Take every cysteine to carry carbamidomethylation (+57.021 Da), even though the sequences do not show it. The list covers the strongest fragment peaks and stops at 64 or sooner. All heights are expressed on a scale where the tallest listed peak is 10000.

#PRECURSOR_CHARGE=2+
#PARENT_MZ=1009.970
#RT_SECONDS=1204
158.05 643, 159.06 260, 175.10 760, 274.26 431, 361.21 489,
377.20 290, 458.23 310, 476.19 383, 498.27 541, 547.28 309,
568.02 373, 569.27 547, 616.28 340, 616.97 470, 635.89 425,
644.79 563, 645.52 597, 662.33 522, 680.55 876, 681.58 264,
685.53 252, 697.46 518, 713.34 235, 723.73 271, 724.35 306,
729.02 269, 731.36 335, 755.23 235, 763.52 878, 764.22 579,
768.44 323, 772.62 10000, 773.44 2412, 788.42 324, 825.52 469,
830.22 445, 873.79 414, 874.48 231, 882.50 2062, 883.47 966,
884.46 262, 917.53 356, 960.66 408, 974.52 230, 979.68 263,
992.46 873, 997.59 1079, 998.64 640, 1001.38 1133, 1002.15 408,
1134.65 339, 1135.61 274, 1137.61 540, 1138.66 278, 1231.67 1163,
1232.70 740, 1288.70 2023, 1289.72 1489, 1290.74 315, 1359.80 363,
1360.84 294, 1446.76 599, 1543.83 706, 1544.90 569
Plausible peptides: {"VSSSDPSAGPHDGGAGAAHSVR": "very high, 99%"}
PTMs: none | Chemical formula: C81H127N29O32 | Calculated mass: 2017.9202 Da | Bonds covered: 14 of 21 | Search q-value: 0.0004 | Protein match: Uncharacterized protein (Tb05.1P6.770, Q57ZP7) | Protein positions: 129-150
Interpreted peaks:
m/z 772.62: y17 2+
m/z 882.50: y10
m/z 1288.70: y14
m/z 1289.72: y14 isotope
m/z 1231.67: y13
m/z 1001.38: parent-H2O 2+
m/z 997.59: y11
m/z 883.47: y10 isotope
m/z 763.52: y17-H2O 2+
m/z 680.55: y15 2+
m/z 175.10: y1
m/z 1232.70: y13 isotope
m/z 1543.83: y17
m/z 998.64: y11 isotope
m/z 1446.76: y16
m/z 1544.90: y17 isotope
m/z 498.27: y4
m/z 1137.61: b12
m/z 697.46: y7
m/z 825.52: y9
m/z 960.66: y21 2+
m/z 476.19: b5
m/z 568.02: y12 2+
m/z 1359.80: y15
m/z 1134.65: y12
m/z 731.36: b8
m/z 788.42: b9
m/z 768.44: y8
m/z 458.23: b5-H2O
m/z 1360.84: y15 isotope
m/z 1138.66: b12 isotope
m/z 1135.61: y12 isotope
m/z 979.68: y11-H2O
m/z 713.34: b8-H2O

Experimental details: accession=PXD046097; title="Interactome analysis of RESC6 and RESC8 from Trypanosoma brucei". The analysed material came from Trypanosoma brucei. Conditions of this sample: strain: procyclic form 29-13; material: mitochondrial extract; extract: streptavidin pulldown of biotinylated proteins; genotype: parental (no TurboID). Digested with trypsin. Instrument = Orbitrap Fusion Lumos; fragmentation = HCD. Expect fragment mass errors of up to 0.5 m/z.